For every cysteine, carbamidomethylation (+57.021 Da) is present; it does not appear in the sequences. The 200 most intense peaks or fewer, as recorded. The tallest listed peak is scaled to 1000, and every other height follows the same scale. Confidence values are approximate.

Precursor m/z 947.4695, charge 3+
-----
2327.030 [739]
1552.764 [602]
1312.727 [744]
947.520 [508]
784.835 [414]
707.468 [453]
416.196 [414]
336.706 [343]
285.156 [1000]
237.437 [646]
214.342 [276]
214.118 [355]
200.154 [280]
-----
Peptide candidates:
1. (carb)-LGAMATINQVIDQETAQLVAEEMGHK (weak)
Neutral mass: 2839.387 Da
Peak labels:
ion	m/z
b2	214.118
b3	285.156
b4	416.196
y14-H2O	1552.764

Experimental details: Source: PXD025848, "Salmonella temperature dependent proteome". The sample was obtained from Salmonella enterica subsp. enterica serovar Typhimurium str. 14028S. Proteins were proteolysed with trypsin. Spectra were acquired on Q Exactive.